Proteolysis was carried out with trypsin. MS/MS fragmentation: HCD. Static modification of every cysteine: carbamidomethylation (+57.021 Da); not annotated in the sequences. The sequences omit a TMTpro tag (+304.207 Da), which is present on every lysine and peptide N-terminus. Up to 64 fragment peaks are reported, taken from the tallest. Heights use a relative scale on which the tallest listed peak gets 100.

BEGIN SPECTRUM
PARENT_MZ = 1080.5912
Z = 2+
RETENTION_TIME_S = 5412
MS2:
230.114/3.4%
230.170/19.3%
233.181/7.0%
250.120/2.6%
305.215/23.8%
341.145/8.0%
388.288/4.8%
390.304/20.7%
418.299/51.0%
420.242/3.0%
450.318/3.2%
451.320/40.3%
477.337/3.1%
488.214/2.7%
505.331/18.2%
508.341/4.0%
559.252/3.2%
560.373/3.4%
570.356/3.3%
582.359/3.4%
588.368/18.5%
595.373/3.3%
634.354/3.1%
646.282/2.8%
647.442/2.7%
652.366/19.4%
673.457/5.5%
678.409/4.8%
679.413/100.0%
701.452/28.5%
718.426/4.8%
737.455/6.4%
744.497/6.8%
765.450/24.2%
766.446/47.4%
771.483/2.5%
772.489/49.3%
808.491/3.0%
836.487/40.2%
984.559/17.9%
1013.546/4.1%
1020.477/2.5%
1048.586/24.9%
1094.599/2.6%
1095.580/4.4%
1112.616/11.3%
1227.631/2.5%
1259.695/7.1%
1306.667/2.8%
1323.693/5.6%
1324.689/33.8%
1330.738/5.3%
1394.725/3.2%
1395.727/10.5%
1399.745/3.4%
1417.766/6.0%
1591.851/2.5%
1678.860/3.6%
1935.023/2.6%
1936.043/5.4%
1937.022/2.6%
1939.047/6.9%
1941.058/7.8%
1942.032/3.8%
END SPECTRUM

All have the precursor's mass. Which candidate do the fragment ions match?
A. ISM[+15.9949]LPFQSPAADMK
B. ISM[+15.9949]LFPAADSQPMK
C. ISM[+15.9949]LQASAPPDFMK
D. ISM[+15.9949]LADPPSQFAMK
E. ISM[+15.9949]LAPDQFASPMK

E
Per candidate, the matched b and y ions number 7 for A, 8 for B, 7 for C, 11 for D and 16 for E.

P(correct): 99%
What each peak is: 451.320 is y1; 582.359 is y2; 679.413 is y3; 766.446 is y4; 984.559 is y6; 1112.616 is y7; 1227.631 is y8; 1324.689 is y9; 1395.727 is y10; 418.299 is b1; 505.331 is b2; 652.366 is b3; 765.450 is b4; 836.487 is b5; 1323.693 is b9; 1394.725 is b10; 1094.599 is y7-18; 1095.580 is y7-17; 1591.851 is y12-64; 588.368 is b3-64; 634.354 is b3-18; 701.452 is b4-64; 772.489 is b5-64; 1259.695 is b9-64; 1306.667 is b9-17; 1330.738 is b10-64; 1417.766 is b11-64; 390.304 is a1; 477.337 is a2; 737.455 is a4; 808.491 is a5; 1048.586 is precursor-64^2+; 341.145 is internal PDQ; 488.214 is internal PDQF; 559.252 is internal PDQFA; 646.282 is internal PDQFAS; 305.215 is intact tag